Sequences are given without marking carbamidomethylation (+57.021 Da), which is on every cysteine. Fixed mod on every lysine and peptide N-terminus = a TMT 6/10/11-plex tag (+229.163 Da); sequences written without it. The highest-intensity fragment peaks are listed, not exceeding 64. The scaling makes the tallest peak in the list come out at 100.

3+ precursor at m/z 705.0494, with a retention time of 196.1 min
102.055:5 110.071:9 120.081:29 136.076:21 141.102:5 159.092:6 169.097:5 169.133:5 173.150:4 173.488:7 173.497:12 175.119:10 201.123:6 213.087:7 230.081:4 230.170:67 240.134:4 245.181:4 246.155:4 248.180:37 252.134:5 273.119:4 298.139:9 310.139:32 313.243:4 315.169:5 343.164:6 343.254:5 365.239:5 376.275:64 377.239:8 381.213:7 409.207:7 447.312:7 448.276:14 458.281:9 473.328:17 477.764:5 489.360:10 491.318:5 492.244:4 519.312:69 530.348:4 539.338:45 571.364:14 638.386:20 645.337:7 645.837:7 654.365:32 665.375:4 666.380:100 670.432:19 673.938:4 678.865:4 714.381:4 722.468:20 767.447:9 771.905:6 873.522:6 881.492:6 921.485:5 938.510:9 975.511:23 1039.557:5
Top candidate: FAAFPPDVTGNLDYK (confidence 99%)
Molecular formula: C94[13C]8H151N19[15N]2O27
Precursor mass error: -1.6 ppm
Matched intensity: 65%
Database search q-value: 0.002
Observed mass: 2112.126 Da
Termini: one end was not made by the enzyme
Residues whose order the peaks leave open: P5-D7
Fragment annotation: 120.081 Imm-F, 136.076 Imm-Y, 201.123 VT internal, 213.087 PD internal, 230.170 intact tag, 273.119 TGN internal, 310.139 PPD internal, 376.275 y1, 377.239 b1, 409.207 PPDV internal, 448.276 b2, 491.318 a3, 519.312 b3, 539.338 y2, 638.386 a4, 654.365 y3, 666.380 b4, 767.447 y4, 881.492 y5, 921.485 y6-NH3, 938.510 y6, 975.511 b7, 1039.557 y7

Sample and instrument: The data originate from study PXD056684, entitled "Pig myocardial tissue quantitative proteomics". Organism(s): Sus scrofa domesticus. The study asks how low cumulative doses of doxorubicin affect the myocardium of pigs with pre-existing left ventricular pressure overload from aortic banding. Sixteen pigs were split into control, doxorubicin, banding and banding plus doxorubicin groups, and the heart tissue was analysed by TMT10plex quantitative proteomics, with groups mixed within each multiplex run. Sample conditions: strain: Large White; material: myocardial tissue. Cleaved with trypsin. Instrument: Orbitrap Fusion, HCD.